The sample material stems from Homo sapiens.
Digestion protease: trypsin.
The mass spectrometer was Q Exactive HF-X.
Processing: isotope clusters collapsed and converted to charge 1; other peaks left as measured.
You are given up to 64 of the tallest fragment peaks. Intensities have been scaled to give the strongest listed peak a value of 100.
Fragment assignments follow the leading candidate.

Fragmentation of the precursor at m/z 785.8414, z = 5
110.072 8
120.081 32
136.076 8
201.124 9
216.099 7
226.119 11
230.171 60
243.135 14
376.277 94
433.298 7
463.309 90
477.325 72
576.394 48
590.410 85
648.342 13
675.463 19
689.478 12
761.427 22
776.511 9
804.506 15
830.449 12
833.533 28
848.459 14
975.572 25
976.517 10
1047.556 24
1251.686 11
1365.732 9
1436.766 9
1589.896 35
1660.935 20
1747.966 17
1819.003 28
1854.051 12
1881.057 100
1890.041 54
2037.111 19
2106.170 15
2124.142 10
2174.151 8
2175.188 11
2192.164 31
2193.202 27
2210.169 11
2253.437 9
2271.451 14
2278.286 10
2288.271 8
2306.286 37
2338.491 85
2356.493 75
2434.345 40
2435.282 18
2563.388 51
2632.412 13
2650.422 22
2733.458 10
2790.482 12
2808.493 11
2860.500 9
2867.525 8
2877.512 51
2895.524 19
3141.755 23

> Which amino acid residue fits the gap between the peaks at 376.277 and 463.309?
gap=87.032; residue=serine (S); residue mass=87.032

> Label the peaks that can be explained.
376.277 y_1 +K(tmt)
463.309 y_2 +S
576.394 y_3 +L
675.463 y_4 +V
804.506 y_5 +E
975.572 b_4
1251.686 b_6 +FE
1365.732 b_7 +N
1436.766 b_8 +A
1881.057 b_10 +SK(tmt)
2106.170 b_12 +PQ
2193.202 b_13 +S
2306.286 b_14 +I
2434.345 b_15 +Q
2563.388 b_16 +E
2650.422 b_17 +S
2808.493 b_19 +TG
2895.524 b_20 +S
2175.188 b_13-18
2288.271 b_14-18
2632.412 b_17-18
2733.458 b_18-18
2790.482 b_19-18
2877.512 b_20-18
2278.286 a_14
2867.525 a_20
201.124 internal SI
216.099 internal QS
226.119 internal PQ
243.135 internal IE
120.081 immonium F
230.171 tag ion

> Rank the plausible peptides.
1) (tmt)-K(tmt)IC(cam)DFENASK(tmt)PQSIQESTGSIIEVLSK(tmt) | 99%

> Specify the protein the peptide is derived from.
Peroxisomal multifunctional enzyme type 2 (HSD17B4, P51659), residues 275 to 301.

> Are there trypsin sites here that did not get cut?
No cut occurred after K1, so the count is 1.

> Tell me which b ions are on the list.
b4, b6, b7, b8, b10, b12, b13, b14, b15, b16, b17, b19 and b20.

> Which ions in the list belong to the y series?
y1, y2, y3, y4 and y5.